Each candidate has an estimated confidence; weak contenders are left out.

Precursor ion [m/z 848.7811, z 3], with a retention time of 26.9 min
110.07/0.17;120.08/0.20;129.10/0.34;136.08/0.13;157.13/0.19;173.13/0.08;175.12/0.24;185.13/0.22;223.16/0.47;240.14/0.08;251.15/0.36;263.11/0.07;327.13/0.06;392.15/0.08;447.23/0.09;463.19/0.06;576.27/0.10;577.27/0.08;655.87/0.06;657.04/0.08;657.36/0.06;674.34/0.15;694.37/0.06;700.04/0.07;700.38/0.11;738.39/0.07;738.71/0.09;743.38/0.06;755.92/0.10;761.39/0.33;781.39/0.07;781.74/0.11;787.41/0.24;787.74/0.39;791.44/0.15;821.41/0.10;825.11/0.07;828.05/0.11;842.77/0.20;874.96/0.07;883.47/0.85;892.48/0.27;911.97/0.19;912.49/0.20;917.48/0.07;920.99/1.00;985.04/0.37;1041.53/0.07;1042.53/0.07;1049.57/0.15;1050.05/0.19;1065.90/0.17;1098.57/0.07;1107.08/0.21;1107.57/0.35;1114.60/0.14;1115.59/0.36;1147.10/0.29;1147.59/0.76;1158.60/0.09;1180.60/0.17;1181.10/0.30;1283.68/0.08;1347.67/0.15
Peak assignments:
y(1): 175.12
y(11)^2: 655.87
y(13)^2: 755.92
y(14)^2: 791.44
y(15)^2: 892.48
y(16)^2: 920.99
y(17)^2: 985.04
y(18)^2: 1049.57
y(19)^2: 1107.08
y(19)^3: 738.39
y(20)^2: 1180.60
y(20)^3: 787.41
y(21)^3: 825.11
b(2): 185.13
b(4): 447.23
b(5): 576.27
b(7): 761.39
y(15)-H2O^2: 883.47
y(16)-H2O^2: 911.97
y(16)-NH3^2: 912.49
y(19)-NH3^2: 1098.57
b(7)-H2O: 743.38
a(2): 157.13
prec-H2O^3: 842.77
LH-CO internal: 223.16
LH internal: 251.15
FD internal: 263.11
FDE internal: 392.15
imm(H): 110.07
imm(F): 120.08
y(20)^3 M+1: 787.74
y(20)^2 M+1: 1181.10
Best match: ALFDEKGW[Oxidation]ATVAAFQTRNPLHR [40%]
Observed mass: 2543.321 Da

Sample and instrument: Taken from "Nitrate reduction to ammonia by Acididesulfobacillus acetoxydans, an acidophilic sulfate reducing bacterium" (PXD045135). The sample material stems from Acididesulfobacillus acetoxydans. Recorded for this sample: strain: DSM 29876; material: cells; medium: anoxic basal medium with glycerol and yeast extract; time: mid-exponential phase; treatment: sulfate as electron acceptor (20 mM sulfate). The peptides result from digestion with trypsin. Instrument: Orbitrap Exploris 480, HCD.